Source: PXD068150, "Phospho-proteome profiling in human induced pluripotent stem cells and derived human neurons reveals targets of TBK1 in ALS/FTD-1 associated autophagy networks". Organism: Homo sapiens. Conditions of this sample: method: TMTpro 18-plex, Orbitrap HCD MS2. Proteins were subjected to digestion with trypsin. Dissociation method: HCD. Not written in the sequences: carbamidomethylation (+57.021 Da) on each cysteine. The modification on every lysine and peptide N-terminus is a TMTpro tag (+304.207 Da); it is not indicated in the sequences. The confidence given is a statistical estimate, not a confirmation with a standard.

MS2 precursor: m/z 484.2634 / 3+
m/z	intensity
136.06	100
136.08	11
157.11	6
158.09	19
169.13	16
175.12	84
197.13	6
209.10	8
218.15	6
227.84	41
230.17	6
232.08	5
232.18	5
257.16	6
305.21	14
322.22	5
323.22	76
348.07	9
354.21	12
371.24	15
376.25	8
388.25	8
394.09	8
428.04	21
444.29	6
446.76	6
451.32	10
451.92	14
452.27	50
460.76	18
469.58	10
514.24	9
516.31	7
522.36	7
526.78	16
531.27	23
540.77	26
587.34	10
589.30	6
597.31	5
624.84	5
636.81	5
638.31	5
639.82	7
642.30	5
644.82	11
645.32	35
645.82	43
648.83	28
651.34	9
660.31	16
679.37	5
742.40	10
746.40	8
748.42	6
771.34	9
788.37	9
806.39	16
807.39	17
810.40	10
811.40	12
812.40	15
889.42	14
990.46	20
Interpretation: RTTQECPVR - 99%
PTMs: only the fixed ones
Monoisotopic mass: 1449.7683 Da
Cleavages seen: 8 of 8
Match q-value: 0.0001
Source protein: Protein WWC2 (WWC2, Q6AWC2)
Peak annotations:
- y1, 175.12
- b6 2+, 540.77
- y4, 531.27
- y8, 990.46
- y1-NH3, 158.09
- b5 2+, 460.76
- y5, 660.31
- y3, 371.24
- whole tag, 305.21
- y7, 889.42
- y3-NH3, 354.21
- y4-NH3, 514.24
- y6-NH3, 771.34
- y6, 788.37
- y2-NH3, 257.16
- y1-H2O, 157.11
- b7 2+, 589.30
- y5-H2O, 642.30